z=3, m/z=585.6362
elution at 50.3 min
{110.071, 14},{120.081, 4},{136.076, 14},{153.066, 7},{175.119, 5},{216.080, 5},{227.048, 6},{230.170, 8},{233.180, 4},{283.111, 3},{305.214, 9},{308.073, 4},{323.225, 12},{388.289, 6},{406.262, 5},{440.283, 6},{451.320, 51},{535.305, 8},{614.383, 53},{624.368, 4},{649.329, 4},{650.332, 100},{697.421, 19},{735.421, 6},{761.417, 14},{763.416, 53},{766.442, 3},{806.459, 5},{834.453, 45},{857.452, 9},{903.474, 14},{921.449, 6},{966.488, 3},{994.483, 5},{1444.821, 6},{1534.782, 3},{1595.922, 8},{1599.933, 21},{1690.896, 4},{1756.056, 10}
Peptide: (+304.21)-TEDLAC(+57.02)M(+15.99)YK(+304.21)
Estimated probability: 99%
Next best: -
Mods: a TMTpro tag on the N-terminus, carbamidomethylation on C6, oxidation on M7 and a TMTpro tag on K9
Molecular formula: C63[13C]14H125N13[15N]4O24S2
Calculated monoisotopic mass: 1753.8876 Da
Precursor mass error: -0.5 ppm
Matched intensity: 72%
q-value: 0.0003
Organism: Rattus norvegicus
Peak annotations: 650.332: b(3), 763.416: b(4), 614.383: y(2), 451.320: y(1), 834.453: b(5), 697.421: y(3)-CH4SO, 136.076: imm(Y), 761.417: y(3), 305.214: intact tag, 857.452: y(4)-CH4SO, 535.305: b(2), 921.449: y(4), 735.421: a(4), 994.483: b(6), 406.262: b(1), 806.459: a(5), 308.073: C(+57.02)M(+15.99) internal, 966.488: a(6)

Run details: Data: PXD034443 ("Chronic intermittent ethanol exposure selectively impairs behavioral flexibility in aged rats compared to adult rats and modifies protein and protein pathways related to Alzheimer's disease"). The material is from Rattus norvegicus. Experimental condition: material: hippocampus; time: young adult (8 weeks old at start); tmt mix: ethanol gavage and water gavage rats; fraction: 21. The proteins were cleaved with trypsin. What were the spectra measured on? Q Exactive HF.